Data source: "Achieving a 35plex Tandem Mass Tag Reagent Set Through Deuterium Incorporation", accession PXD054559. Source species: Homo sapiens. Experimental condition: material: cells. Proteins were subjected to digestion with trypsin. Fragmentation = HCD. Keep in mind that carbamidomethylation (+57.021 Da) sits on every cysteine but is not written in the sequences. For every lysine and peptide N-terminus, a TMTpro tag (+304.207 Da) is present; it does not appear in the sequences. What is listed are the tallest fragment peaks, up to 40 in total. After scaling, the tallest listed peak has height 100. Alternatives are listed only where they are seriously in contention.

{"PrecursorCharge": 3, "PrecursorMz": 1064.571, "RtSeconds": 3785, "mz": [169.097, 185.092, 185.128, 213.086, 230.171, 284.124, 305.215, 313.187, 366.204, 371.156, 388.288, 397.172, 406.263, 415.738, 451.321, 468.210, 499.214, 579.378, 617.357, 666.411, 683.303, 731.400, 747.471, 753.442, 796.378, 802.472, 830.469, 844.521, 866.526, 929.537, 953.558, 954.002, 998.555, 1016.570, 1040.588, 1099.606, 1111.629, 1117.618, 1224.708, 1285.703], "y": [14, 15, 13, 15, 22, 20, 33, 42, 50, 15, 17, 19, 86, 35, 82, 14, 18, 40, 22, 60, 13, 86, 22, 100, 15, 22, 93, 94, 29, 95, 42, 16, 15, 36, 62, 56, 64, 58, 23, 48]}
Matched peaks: y1 +K (451.32) | y2 +Q (579.38) | y3 +S (666.41) | y4 +S (753.44) | y5 +L (866.53) | y6 +S (953.56) | y7 +S (1040.59) | y8 +A (1111.63) | y9 +L (1224.71) | y16++ (954.00) | b1 +T (406.26) | b3 +PN (617.36) | b4 +N (731.40) | b5 +V (830.47) | b6 +V (929.54) | b7 +S (1016.57) | b8 +T (1117.62) | b10 +PA (1285.70) | b7-H2O (998.56) | b8-H2O (1099.61) | a5 (802.47) | int(PA) (169.10) | int(PS) (185.09) | int(LA) (185.13) | int(PD) (213.09) | int(PDA) (284.12) | int(NVV) (313.19) | int(SPDA) (371.16) | int(PSPD) (397.17) | int(PSPDA) (468.21) | int(PDASQ) (499.21) | intact tag (305.22)
Suggested sequence: TPNNVVSTPAPSPDASQLASSLSSQK (firm, 99%)
Molecular formula: C124[13C]14H229N33[15N]4O48 | Theoretical neutral mass: 3190.6967 Da | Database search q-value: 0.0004 | Protein's organism: Homo sapiens | Residues whose order the peaks leave open: P2-N3, P9-A10, P11-Q17